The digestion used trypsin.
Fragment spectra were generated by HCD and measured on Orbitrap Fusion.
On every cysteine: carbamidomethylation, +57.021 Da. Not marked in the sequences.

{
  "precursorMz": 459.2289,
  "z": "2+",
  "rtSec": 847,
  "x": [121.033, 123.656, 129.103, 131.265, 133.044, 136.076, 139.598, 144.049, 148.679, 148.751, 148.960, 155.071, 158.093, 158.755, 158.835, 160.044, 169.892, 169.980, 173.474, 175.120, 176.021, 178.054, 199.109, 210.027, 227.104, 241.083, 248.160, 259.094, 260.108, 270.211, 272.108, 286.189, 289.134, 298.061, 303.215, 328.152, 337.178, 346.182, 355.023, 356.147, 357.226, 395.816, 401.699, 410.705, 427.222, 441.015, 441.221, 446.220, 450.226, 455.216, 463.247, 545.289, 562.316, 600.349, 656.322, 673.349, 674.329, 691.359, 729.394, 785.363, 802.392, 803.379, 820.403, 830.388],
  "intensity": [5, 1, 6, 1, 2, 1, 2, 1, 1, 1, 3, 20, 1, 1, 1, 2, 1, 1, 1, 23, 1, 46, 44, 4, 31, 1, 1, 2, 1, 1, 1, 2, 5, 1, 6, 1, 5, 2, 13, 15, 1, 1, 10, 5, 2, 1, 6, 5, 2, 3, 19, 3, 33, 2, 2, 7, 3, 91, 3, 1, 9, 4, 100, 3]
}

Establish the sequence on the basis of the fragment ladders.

The precursor ion (m/z 459.2289, charge 2+) has a neutral mass of 916.443 Da.

y ladder, read from the C-terminal end, beginning with water plus a proton (19.018):
y1 175.120: +156.102 = R
y2 303.215: +128.095 = K
y3 463.247: +160.032 = C(+57.02)
y4 562.316: +99.069 = V
y5 691.359: +129.043 = E
y6 820.403: +129.044 = E
From the last y ion to the whole peptide (MH+): 97.05 = P

From a start of one proton (1.007), the b ions read from the N-terminal end:
b2 227.104: +226.097 = perhaps E + P (order unknown)
b3 356.147: +129.043 = E
b4 455.216: +99.069 = V
Mass difference, last b ion to MH+ minus H2O: 444.22 = a gap that this step does not resolve

The matching sequence is PEEVCKR, which has a calculated mass of 916.444 Da.

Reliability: secure, 99%
Ion assignments:
820.403	y6
691.359	y5
199.109	a2
562.316	y4
227.104	b2
175.120	y1
463.247	y3
356.147	b3
401.699	y6-H2O++
802.392	y6-H2O
673.349	y5-H2O
303.215	y2
446.220	y3-NH3
337.178	y5-H2O++
289.134	int. CK
410.705	y6++
803.379	y6-NH3
674.329	y5-NH3
455.216	b4
545.289	y4-NH3
427.222	a4
286.189	y2-NH3
133.044	immonium C(cam)
259.094	int. EE
346.182	y5++
450.226	prec-H2O++
158.093	y1-NH3
241.083	int. EE-H2O
328.152	a3
260.108	int. VC